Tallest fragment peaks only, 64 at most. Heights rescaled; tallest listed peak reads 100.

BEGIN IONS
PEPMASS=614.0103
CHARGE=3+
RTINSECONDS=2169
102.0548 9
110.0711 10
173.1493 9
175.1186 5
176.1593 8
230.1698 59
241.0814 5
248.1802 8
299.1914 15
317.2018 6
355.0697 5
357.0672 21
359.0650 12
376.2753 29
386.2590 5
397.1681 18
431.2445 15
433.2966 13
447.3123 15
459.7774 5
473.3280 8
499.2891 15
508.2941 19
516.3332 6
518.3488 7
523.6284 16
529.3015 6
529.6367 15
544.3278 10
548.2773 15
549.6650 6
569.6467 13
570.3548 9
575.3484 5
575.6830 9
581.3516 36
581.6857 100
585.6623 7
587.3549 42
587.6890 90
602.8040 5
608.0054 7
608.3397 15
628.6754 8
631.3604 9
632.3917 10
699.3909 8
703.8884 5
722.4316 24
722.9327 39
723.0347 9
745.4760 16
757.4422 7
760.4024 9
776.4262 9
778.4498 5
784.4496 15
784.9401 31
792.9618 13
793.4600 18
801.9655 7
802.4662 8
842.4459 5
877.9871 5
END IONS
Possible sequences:
  (tmt)-S(ph)PK(tmt)EDINAAK(tmt) (confident)
PTMs: a TMT 6/10/11-plex tag on the N-terminus, phosphorylation on S1, a TMT 6/10/11-plex tag on K3 and a TMT 6/10/11-plex tag on K10
Error: -1.1 ppm
Intensity explained: 32%
Backbone bonds with an ion: 6 of 9
Measured neutral mass: 1839.009 Da
Ions assigned:
mz,ion
102.0548,E immonium
230.1698,whole tag
376.2753,y1
397.1681,b1
447.3123,y2
499.2891,b5-H3PO4^2
518.3488,y3
548.2773,b5^2
581.3516,p-H3PO4^3
608.0054,p-H2O^3
608.3397,p-NH3^3
632.3917,y4
699.3909,int PK(tmt)ED
722.4316,y9^2
722.9327,y9^2 M+1
745.4760,y5

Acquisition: organism=Mus musculus. The proteins had been digested by trypsin. The data come from Orbitrap Fusion Lumos.